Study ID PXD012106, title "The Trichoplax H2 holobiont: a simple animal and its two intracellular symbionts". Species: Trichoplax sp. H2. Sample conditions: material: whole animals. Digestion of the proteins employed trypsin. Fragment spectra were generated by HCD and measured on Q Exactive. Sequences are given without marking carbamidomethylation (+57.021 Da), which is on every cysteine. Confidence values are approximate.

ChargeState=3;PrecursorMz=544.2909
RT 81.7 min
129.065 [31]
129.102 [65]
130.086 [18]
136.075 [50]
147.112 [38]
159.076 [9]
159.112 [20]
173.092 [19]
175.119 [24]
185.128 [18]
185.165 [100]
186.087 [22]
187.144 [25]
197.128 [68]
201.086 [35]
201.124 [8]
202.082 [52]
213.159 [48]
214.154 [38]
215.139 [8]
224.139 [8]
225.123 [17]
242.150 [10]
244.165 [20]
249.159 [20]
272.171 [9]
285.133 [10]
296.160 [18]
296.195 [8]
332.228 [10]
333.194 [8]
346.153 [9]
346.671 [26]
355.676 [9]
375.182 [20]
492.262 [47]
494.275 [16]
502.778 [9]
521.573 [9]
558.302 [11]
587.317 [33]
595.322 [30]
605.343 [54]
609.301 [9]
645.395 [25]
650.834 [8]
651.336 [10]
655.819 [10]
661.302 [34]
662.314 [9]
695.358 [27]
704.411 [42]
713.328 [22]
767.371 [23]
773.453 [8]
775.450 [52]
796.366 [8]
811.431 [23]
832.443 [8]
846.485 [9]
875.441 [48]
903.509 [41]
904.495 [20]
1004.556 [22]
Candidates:
1) QLAEGQTGAAVICGKK: almost certain, 99%
Modified residues: only the fixed ones
Calculated monoisotopic mass: 1629.8508 Da
Precursor mass error: +0.0 ppm
Matched intensity: 40%
Protein: Uncharacterized protein (TRIADDRAFT_33763, B3SD55)
Observed mass: 1629.851 Da
Ion assignments:
y1-H2O 129.102
y5 605.343
y7 775.450
y4 492.262
y6 704.411
y9 903.509
y1 147.112
a2 214.154
y12++ 595.322
y14++ 695.358
b8-H2O 767.371
y10 1004.556
b3-NH3 296.160
y1-NH3 130.086
b2-NH3 225.123
y11-NH3++ 558.302
y13-NH3++ 651.336
y3 332.228
b2 242.150
b6-H2O 609.301
int CGK 346.153
y8 846.485
y10++ 502.778
y13-H2O++ 650.834
b2-H2O 224.139